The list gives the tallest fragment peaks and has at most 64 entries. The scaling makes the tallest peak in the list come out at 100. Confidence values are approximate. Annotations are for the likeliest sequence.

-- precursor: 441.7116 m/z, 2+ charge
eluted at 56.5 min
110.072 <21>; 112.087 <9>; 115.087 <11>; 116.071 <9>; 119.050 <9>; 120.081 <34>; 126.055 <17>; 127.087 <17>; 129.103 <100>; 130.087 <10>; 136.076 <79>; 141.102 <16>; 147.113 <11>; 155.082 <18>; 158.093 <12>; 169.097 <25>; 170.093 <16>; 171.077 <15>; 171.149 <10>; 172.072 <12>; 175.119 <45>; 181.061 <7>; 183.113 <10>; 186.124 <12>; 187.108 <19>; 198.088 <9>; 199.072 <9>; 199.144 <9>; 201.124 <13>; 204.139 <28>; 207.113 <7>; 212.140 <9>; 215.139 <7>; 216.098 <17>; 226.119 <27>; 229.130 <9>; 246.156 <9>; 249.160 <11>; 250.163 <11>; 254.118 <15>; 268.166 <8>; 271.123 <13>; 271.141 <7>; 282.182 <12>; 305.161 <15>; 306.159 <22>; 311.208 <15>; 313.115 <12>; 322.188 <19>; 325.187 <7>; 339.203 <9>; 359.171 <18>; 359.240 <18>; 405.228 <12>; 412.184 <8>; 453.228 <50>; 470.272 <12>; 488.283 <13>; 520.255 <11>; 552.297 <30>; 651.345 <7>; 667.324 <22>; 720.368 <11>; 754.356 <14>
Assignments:
322.188	y2 +RF
453.228	y3 +M
552.297	y4 +V
667.324	y5 +D
754.356	y6 +S
216.098	b2 +QS
359.171	b6^2+
305.161	y2-17
198.088	b2-18
199.072	b2-17
313.115	b3-18
412.184	b4-18
112.087	Imm-R-17
120.081	Imm-F
Interpretation: QSDVMRF (99%)
Mods: none
Elemental formula: C37H59N11O12S
Calculated mass: 881.4065 Da
Backbone bonds with an ion: 6 of 6
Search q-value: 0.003
Precursor neutral mass: 881.409 Da
Termini: one end was not made by the enzyme

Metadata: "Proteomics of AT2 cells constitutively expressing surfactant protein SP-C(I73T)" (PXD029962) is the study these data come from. Species of origin: Mus musculus. Conditions of this sample: strain: C57BL/6J; material: isolated lung alveolar type 2 cells; genotype: wild type (WT/CreERT). The peptides come from proteins digested with trypsin. Precursors were fragmented using HCD; instrument: Q Exactive HF.